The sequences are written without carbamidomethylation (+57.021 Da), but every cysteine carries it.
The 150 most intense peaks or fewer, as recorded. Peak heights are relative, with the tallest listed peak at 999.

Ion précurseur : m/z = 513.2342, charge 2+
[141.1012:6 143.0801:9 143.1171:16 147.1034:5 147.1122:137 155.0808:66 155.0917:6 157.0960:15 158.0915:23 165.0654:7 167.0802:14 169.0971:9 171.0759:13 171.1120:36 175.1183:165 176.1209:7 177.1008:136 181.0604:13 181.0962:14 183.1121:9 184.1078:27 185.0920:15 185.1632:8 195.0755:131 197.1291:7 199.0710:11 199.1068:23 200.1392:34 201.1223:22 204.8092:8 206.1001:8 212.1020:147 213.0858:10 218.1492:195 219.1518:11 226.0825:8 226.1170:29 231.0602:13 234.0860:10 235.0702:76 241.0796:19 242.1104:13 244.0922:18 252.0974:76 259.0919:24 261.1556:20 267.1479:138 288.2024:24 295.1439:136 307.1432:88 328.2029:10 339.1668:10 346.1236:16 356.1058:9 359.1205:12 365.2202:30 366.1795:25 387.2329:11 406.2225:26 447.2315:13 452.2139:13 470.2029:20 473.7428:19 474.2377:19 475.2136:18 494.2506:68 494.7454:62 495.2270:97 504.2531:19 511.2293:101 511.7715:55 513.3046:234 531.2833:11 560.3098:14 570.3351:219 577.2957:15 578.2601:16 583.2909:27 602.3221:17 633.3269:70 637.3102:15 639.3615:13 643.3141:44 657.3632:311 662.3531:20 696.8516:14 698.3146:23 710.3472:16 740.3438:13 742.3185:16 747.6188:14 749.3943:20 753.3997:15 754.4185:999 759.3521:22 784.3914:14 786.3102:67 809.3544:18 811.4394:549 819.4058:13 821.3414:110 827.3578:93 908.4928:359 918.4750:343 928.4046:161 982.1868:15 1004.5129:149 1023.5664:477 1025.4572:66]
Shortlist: {"PTEDLYCK": "90%"}
PTMs: only the fixed ones | Elemental formula: C44H68N10O16S | Calculated mass: 1024.4535 Da | Precursor error: +0.3 ppm | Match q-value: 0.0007 | Protein match: Laminin subunit alpha-5 (LAMA5, O15230) | Species: Homo sapiens | Order not shown by the fragments: none
Fragment assignments: y7+ 928.4046 | y1+ 147.1122 | y6+ 827.3578 | y2+ 307.1432 | parent+ 1025.4572 | a2+ 171.1120 | y4+ 583.2909 | y5+ 698.3146 | b2+ 199.1068 | y3+ 470.2029 | y6-H2O+ 809.3544 | b2-H2O+ 181.0962

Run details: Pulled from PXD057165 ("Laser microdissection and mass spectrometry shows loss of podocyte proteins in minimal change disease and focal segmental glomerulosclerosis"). Species sampled: Homo sapiens. enzyme=trypsin. Measured on Q Exactive.